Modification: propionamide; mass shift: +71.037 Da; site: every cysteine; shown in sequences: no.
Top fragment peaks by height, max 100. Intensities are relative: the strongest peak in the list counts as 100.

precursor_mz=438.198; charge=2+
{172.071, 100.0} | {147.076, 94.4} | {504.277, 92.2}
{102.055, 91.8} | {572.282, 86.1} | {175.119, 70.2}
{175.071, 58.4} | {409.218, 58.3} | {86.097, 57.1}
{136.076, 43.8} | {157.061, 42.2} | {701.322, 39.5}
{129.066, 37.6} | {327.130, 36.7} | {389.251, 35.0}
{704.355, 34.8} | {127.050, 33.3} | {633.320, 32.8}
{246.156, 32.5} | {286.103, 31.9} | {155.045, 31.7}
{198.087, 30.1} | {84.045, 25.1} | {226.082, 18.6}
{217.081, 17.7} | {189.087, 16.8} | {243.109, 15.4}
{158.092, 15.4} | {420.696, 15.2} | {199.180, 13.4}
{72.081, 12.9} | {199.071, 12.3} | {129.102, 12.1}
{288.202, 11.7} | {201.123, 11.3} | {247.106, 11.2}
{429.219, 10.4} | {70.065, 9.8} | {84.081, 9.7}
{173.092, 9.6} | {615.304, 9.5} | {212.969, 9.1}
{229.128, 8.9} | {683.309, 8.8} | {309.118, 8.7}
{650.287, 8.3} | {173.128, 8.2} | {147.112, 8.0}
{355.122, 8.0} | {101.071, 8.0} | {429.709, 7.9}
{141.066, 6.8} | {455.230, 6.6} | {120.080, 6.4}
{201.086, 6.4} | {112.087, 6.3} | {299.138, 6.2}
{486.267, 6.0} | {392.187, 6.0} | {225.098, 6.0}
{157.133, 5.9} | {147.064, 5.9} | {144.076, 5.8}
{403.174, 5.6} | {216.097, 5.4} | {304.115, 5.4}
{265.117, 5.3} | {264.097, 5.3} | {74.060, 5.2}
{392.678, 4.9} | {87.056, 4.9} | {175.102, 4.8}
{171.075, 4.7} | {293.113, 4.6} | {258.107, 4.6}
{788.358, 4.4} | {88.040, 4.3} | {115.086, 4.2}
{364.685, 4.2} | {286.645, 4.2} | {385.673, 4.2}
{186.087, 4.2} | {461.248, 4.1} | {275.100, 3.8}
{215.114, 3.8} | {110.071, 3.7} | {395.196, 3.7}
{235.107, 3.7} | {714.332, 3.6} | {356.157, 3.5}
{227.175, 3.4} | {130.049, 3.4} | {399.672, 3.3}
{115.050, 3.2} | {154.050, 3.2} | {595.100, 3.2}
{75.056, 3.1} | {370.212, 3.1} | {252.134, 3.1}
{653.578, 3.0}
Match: SSEYYAR (prob. 99%)
PTMs: none
Elemental formula: C38H54N10O14
Monoisotopic mass: 874.3821 Da
Intensity explained: 42%
Protein match: Xanthine dehydrogenase/oxidase (XDH, F1MUT3)
Residues: 975-981
Organism: Bos taurus
Measured neutral mass: 874.381 Da
Residues whose order the peaks leave open: none
Peak labels: 147.076 a2 | 102.055 E immonium | 572.282 y4 | 175.119 y1 | 175.071 b2 | 409.218 y3 | 136.076 Y immonium | 157.061 b2-H2O | 701.322 y5 | 246.156 y2 | 286.103 b3-H2O | 84.045 E-H2O immonium | 158.092 y1-NH3 | 229.128 y2-NH3 | 683.309 y5-H2O | 112.087 R-NH3 immonium | 304.115 b3 | 788.358 y6 | 286.645 y4^2 | 385.673 y6-H2O^2
Probably co-isolated: GNAEDTLR, charge 2, m/z 438.21; its peaks: 172.071 b2 | 243.109 b3 | 288.202 y2 | 389.251 y3 | 504.277 y4 | 633.320 y5 | 704.355 y6

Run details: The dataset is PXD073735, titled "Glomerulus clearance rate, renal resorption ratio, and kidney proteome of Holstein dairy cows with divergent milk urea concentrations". organism=Bos taurus. Experimental condition: strain: German Holstein; material: kidney cortex and medulla; medium: total mixed ration, 15% crude protein. Protease: trypsin. The data come from Q Exactive HF.